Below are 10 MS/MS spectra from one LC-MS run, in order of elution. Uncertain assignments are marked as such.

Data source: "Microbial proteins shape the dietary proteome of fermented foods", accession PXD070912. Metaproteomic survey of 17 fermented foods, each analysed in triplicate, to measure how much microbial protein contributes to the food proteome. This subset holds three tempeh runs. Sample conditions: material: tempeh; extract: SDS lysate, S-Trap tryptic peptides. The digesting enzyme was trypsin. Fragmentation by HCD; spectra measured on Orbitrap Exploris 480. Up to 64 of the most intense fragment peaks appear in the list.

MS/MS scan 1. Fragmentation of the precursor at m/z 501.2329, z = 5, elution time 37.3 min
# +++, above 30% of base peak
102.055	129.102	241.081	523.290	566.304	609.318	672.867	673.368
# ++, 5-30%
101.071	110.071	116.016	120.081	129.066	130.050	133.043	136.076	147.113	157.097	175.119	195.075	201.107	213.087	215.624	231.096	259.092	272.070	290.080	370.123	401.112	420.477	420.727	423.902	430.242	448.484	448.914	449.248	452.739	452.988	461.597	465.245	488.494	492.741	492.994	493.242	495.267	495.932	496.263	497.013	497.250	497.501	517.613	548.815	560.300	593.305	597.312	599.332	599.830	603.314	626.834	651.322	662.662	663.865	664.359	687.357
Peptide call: EEEEC[Carbamidomethyl]EEGQIPRPRPQHPER (70%)
Measured neutral mass: 2501.128 Da
Marked peaks: [(101.071, "imm. Q"), (102.055, "a1+"), (110.071, "imm. H"), (133.043, "imm. C(cam)"), (175.119, "y1+"), (231.096, "a2+"), (241.081, "b2-H2O+"), (259.092, "b2+"), (370.123, "b3-H2O+"), (423.902, "y10+++"), (461.597, "y11+++"), (523.290, "y13+++"), (566.304, "y14+++"), (609.318, "y15+++"), (626.834, "y10-NH3++"), (662.662, "y16+++")]

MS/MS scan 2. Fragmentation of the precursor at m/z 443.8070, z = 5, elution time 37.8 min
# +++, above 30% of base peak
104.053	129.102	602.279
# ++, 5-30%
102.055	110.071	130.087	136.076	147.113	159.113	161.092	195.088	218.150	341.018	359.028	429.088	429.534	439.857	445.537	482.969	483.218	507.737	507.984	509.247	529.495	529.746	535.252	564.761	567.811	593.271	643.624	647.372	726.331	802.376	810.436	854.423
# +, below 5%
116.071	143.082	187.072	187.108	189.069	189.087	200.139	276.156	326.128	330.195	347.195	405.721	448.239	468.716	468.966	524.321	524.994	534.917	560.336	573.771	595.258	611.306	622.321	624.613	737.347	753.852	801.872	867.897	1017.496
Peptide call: TSVGHMPSTKEEGHDFQEAK (90%)
Calculated mass: 2214.0011 Da; Mass error: -1.1 ppm; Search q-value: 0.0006; Measured neutral mass: 2213.999 Da
Marked peaks: [(102.055, "imm. E"), (104.053, "imm. M"), (110.071, "imm. H"), (129.102, "y1-H2O+"), (130.087, "y1-NH3+"), (147.113, "y1+"), (161.092, "a2+"), (189.087, "b2+"), (200.139, "y2-H2O+"), (218.150, "y2+"), (347.195, "y3+"), (534.917, "y14+++"), (595.258, "y10++"), (622.321, "y5+"), (737.347, "y6+"), (801.872, "y14++")]

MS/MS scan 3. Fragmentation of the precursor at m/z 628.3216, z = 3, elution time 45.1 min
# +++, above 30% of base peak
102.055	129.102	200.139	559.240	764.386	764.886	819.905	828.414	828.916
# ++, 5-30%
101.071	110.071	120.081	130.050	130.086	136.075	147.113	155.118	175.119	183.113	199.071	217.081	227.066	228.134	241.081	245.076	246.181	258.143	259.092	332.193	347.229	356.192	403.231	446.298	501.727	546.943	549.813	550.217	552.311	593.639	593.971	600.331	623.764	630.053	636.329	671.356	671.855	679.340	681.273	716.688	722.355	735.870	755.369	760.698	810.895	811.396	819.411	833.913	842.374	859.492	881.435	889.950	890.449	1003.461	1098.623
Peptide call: NLQGENEGE[Dehydrated]DKGAIVTVK (50%); NLQGENEGED[Dehydrated]KGAIVTVK (30%)
Measured neutral mass: 1881.943 Da
Marked peaks, assuming the first: [(101.071, "imm. Q"), (102.055, "imm. E"), (129.102, "y1-H2O+"), (130.086, "y1-NH3+"), (147.113, "y1+"), (200.139, "a2+"), (228.134, "b2+"), (246.181, "y2+"), (347.229, "y3+"), (356.192, "b3+"), (446.298, "y4+"), (549.813, "y11++"), (671.356, "y13++"), (671.855, "y13++ isotope"), (735.870, "y14++"), (764.386, "y15++"), (764.886, "y15++ isotope"), (819.411, "y16-H2O++"), (819.905, "y16-NH3++"), (828.414, "y16++"), (828.916, "y16++ isotope"), (1098.623, "y11+")]

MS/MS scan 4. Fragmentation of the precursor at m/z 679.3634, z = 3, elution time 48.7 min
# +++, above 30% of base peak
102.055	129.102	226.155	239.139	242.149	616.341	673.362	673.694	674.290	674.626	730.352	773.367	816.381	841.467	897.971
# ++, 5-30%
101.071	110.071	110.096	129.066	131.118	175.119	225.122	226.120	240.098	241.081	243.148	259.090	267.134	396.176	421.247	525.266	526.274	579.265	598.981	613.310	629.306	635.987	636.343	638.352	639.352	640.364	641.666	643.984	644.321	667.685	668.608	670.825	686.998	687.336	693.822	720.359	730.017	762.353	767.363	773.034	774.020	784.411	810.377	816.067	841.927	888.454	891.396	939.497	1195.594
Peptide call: LQLNKVDEN[Ammonia-loss]GTPKPSSLGR (35%)
Measured neutral mass: 2035.068 Da
Marked peaks: [(101.071, "imm. Q"), (102.055, "imm. E"), (175.119, "y1+"), (225.122, "b2-NH3+"), (242.149, "b2+"), (421.247, "y8++"), (598.981, "y17+++"), (613.310, "y12++"), (616.341, "y6+"), (641.666, "y18+++"), (670.825, "y13++"), (673.362, "parent-H2O+++"), (673.694, "parent-NH3+++"), (720.359, "y14++"), (784.411, "y15++"), (897.971, "y17++"), (1195.594, "b11+")]

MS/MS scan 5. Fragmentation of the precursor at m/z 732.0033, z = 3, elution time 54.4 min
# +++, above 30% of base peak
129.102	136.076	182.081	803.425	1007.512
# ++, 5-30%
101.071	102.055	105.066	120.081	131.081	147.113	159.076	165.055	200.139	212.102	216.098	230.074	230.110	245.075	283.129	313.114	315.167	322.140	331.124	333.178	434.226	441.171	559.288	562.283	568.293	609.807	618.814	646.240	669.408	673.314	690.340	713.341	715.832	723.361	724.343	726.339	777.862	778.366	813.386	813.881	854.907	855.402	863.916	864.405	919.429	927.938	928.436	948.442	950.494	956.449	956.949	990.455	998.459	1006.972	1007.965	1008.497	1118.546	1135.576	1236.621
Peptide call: AKDYGSYAQGRIN[Deamidated]EATQGTY (25%); AKDYGSYAQ[Deamidated]GRINEATQGTY (10%)
Measured neutral mass: 2192.988 Da
Marked peaks, assuming the first: [(101.071, "imm. Q"), (102.055, "imm. E"), (136.076, "imm. Y"), (182.081, "y1+"), (200.139, "b2+"), (283.129, "y2+"), (315.167, "b3+"), (322.140, "y3-H2O+"), (713.341, "b13++"), (726.339, "parent-NH3+++"), (777.862, "b14++"), (778.366, "y14-NH3++"), (813.386, "b15++"), (813.881, "b15++ isotope"), (854.907, "b16-H2O++"), (855.402, "b16-NH3++"), (863.916, "b16++"), (919.429, "b17-NH3++"), (927.938, "b17++"), (928.436, "b17++ isotope"), (956.449, "b18++"), (956.949, "b18++ isotope"), (998.459, "b19-NH3++"), (1006.972, "b19++")]

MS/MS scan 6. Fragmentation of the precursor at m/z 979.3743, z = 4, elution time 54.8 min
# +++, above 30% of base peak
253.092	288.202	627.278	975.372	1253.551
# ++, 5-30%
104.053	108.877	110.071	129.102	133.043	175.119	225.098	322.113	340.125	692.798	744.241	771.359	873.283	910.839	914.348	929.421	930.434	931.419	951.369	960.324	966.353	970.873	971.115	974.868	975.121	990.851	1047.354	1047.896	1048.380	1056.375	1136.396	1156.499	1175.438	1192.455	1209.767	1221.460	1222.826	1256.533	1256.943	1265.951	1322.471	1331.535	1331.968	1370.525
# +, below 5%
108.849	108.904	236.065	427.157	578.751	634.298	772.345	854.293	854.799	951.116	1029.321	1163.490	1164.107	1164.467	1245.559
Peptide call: DHSSSDDESSKPC[Carbamidomethyl]C[Carbamidomethyl]DLC[Carbamidomethyl]MC[Carbamidomethyl]TASMPPQC[Carbamidomethyl]HC[Carbamidomethyl]ADIR (99%)
Calculated mass: 3913.4657 Da; Mass error: +0.6 ppm; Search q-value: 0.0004; Measured neutral mass: 3913.468 Da
Marked peaks: [(104.053, "imm. M"), (110.071, "imm. H"), (133.043, "imm. C(cam)"), (175.119, "y1+"), (225.098, "a2+"), (253.092, "b2+"), (288.202, "y2+"), (322.113, "b3-H2O+"), (340.125, "b3+"), (427.157, "b4+"), (578.751, "y9++"), (627.278, "y10++"), (634.298, "y5+"), (692.798, "y11++"), (744.241, "b7+"), (771.359, "y6+"), (854.293, "b15++"), (854.799, "b15++ isotope"), (873.283, "b8+"), (910.839, "b16++"), (960.324, "b9+"), (974.868, "parent-H2O++++"), (975.121, "parent-NH3++++"), (975.372, "parent-NH3++++ isotope"), (990.851, "b17++"), (1047.354, "b10+"), (1047.896, "y17++"), (1056.375, "b18++"), (1136.396, "b19++"), (1156.499, "y9+"), (1175.438, "b11+"), (1192.455, "y30+++"), (1209.767, "b31+++"), (1221.460, "y31+++"), (1253.551, "y10+"), (1256.943, "b22-H2O++"), (1265.951, "b22++"), (1322.471, "b23-H2O++"), (1370.525, "y22++")]

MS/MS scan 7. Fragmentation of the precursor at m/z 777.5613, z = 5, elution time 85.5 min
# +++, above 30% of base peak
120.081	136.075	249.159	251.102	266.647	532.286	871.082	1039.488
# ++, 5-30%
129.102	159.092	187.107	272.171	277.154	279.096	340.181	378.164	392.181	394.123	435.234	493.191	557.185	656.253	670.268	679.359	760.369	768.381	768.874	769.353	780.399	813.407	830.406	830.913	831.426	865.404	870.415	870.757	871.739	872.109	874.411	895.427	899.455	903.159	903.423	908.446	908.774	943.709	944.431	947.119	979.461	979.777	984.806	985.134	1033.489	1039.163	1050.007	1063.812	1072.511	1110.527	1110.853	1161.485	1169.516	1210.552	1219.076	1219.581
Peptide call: IYDYDVYNDLGDPDKGENHARPVLGGN[Deamidated]DTFPYPR (85%)
Calculated mass: 3882.7762 Da; Mass error: -1.6 ppm; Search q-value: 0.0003; Measured neutral mass: 3882.770 Da
Marked peaks: [(120.081, "imm. F"), (136.075, "imm. Y"), (249.159, "a2+"), (251.102, "YD-CO internal"), (266.647, "y4++"), (272.171, "y2+"), (277.154, "b2+"), (279.096, "YD internal"), (340.181, "y5++"), (378.164, "YDV internal"), (392.181, "b3+"), (394.123, "DYD internal"), (435.234, "y3+"), (493.191, "DYDV internal"), (532.286, "y4+"), (557.185, "YDYD internal"), (670.268, "b5+"), (679.359, "y5+"), (769.353, "b6+"), (780.399, "y6+"), (813.407, "y22+++"), (830.913, "y15++"), (870.757, "y24+++"), (895.427, "y7+"), (899.455, "y16++"), (908.446, "y25+++"), (908.774, "y25+++ isotope"), (984.806, "y27+++"), (985.134, "y27+++ isotope"), (1039.163, "y28+++"), (1110.527, "y30+++"), (1110.853, "y30+++ isotope"), (1161.485, "b9+"), (1219.581, "y22++")]

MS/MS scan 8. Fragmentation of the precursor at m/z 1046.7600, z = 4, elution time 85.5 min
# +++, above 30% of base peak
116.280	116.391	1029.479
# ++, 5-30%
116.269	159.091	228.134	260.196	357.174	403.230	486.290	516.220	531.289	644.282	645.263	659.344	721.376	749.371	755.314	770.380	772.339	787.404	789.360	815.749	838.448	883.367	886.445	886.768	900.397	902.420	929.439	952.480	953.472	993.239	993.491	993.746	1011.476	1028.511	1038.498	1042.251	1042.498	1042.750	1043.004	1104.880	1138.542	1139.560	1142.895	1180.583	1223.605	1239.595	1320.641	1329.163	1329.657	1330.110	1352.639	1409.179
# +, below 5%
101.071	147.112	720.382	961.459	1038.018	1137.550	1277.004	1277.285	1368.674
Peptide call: LNEC[Carbamidomethyl]QLNNLN[Deamidated]ALEPDHRVESEGGLIQTWNSQHPELK (20%); LNEC[Carbamidomethyl]QLN[Deamidated]NLNALEPDHRVESEGGLIQTWNSQHPELK (20%); LNEC[Carbamidomethyl]QLNN[Deamidated]LNALEPDHRVESEGGLIQTWNSQHPELK (20%); LNEC[Carbamidomethyl]QLNNLNALEPDHRVESEGGLIQTWNSQHPELK picked at isotope +1 (5%)
Measured neutral mass: 4183.011 Da
Marked peaks, assuming the first: [(101.071, "imm. Q"), (147.112, "y1+"), (159.091, "imm. W"), (228.134, "b2+"), (260.196, "y2+"), (357.174, "b3+"), (486.290, "y4+"), (516.220, "C[Carbamidomethyl]QLN internal"), (645.263, "b5+"), (815.749, "y21+++"), (838.448, "y7+"), (886.445, "y23+++"), (929.439, "y24+++"), (952.480, "y8+"), (953.472, "y17-H2O++"), (1042.251, "parent-H2O++++"), (1042.498, "parent-NH3++++"), (1042.750, "parent-NH3++++ isotope"), (1043.004, "parent-NH3++++ 2nd isotope"), (1104.880, "y29+++"), (1138.542, "y9+"), (1142.895, "y30+++"), (1180.583, "y31+++"), (1239.595, "y10+"), (1320.641, "y23-NH3++"), (1329.163, "y23++"), (1329.657, "y23++ isotope"), (1352.639, "b24++"), (1409.179, "b25++")]

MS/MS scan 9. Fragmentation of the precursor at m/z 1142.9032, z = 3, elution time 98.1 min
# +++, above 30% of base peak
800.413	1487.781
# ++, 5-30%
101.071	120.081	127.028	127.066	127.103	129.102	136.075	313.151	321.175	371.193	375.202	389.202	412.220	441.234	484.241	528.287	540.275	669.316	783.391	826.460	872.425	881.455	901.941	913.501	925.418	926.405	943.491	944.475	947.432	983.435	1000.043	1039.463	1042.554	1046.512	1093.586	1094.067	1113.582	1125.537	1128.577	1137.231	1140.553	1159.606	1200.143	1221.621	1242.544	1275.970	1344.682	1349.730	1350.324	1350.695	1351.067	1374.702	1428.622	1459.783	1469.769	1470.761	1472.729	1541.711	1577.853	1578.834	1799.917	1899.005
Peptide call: RTPLMQVPVLVDLN[Deamidated]GNHLWVNC[Carbamidomethyl]EQQYSSK (85%)
Calculated mass: 3425.6860 Da; Mass error: +0.5 ppm; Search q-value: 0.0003; Measured neutral mass: 3425.688 Da
Marked peaks: [(101.071, "imm. Q"), (129.102, "y1-H2O+"), (136.075, "imm. Y"), (321.175, "y3+"), (484.241, "y4+"), (826.460, "b7+"), (925.418, "y15++"), (943.491, "b17++"), (1000.043, "b18++"), (1039.463, "y17++"), (1137.231, "parent-NH3+++"), (1242.544, "y10+"), (1428.622, "y11+"), (1541.711, "y12+")]

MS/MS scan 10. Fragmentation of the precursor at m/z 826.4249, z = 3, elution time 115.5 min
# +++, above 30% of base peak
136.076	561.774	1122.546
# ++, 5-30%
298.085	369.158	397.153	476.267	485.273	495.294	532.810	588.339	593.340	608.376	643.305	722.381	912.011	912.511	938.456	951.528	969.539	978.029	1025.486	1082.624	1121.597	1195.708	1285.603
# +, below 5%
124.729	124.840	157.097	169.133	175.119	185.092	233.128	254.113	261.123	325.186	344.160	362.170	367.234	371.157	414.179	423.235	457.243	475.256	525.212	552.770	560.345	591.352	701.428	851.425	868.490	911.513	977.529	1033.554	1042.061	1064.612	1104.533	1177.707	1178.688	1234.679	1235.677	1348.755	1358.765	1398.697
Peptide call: C[Pyro-carbamidomethyl]GPVQMPYTLLLPSSKEGLTFR (40%)
Measured neutral mass: 2476.253 Da
Marked peaks: [(136.076, "imm. Y"), (175.119, "y1+"), (298.085, "b3+"), (369.158, "a4+"), (397.153, "b4+"), (423.235, "y3+"), (525.212, "b5+"), (593.340, "y5+"), (722.381, "y6+"), (911.513, "y16++"), (1121.597, "y10+"), (1234.679, "y11+")]